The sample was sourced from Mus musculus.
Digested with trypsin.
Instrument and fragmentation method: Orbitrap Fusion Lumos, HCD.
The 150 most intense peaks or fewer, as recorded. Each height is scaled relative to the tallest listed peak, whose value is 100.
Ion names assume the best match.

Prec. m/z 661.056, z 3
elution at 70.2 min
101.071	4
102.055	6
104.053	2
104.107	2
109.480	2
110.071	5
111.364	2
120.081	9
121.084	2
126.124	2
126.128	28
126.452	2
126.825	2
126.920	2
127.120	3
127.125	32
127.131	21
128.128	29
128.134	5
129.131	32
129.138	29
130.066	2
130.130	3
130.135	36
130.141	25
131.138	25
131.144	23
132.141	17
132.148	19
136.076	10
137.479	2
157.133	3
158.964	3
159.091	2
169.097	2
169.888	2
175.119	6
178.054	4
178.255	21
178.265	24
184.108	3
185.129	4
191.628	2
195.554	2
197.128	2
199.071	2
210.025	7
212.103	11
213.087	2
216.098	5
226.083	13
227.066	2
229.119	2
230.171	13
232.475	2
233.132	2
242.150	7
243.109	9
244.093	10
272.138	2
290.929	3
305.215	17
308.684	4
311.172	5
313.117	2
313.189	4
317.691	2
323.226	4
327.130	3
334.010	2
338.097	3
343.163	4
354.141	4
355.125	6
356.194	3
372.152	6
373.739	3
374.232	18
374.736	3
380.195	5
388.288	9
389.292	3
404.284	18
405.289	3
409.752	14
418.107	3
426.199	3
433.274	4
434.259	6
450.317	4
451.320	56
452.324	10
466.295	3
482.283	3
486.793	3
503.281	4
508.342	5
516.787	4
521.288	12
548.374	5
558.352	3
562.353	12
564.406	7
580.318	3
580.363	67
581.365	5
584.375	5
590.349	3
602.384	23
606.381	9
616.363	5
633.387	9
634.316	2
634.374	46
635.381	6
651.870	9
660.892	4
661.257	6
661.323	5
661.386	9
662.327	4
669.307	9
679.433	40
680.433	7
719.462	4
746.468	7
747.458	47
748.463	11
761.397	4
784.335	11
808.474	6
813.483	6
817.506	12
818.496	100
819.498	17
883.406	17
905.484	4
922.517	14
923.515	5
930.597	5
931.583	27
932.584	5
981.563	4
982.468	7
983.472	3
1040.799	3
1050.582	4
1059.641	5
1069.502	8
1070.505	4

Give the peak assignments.
mz,ion
101.071,Imm-Q
102.055,Imm-E
126.124,tag reporter
126.128,tag reporter
127.120,tag reporter
127.125,tag reporter
127.131,tag reporter
128.128,tag reporter
128.134,tag reporter
129.131,tag reporter
129.138,tag reporter
130.130,tag reporter
130.135,tag reporter
130.141,tag reporter
131.138,tag reporter
131.144,tag reporter
132.141,tag reporter
132.148,tag reporter
157.133,internal-LA-CO
185.129,internal-LA
216.098,internal-NE-CO
226.083,internal-NE-H2O
229.119,internal-EV
242.150,internal-IQ
243.109,internal-QN
244.093,internal-NE
305.215,tag ion
313.189,internal-AIQ
343.163,internal-NEV
354.141,internal-QNE-H2O
356.194,internal-IQN
372.152,internal-QNE
434.259,b1
451.320,y1
452.324,y1 13C
503.281,b2-H2O
516.787,y6-H2O++
521.288,b2
562.353,y2-H2O
580.363,y2
581.365,y2 13C
606.381,a3
616.363,b3-H2O
634.374,b3
635.381,b3 13C
679.433,y3
680.433,y3 13C
719.462,a4
747.458,b4
748.463,b4 13C
808.474,y4
818.496,b5
819.498,b5 13C
905.484,y5-NH3
922.517,y5
923.515,y5 13C
931.583,b6
932.584,b6 13C
1050.582,y6
1059.641,b7

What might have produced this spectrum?
[+304.2071]-Q[+0.9840]SILAIQNEVEK[+304.2071]
Confidence in the match: 99%

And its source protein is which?
Alpha-actinin-2 (Actn2, Q9JI91), residues 573 to 584.

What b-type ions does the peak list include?
b1, b2, b3, b4, b5, b6 and b7.

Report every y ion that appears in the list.
y1, y2, y3, y4, y5 and y6.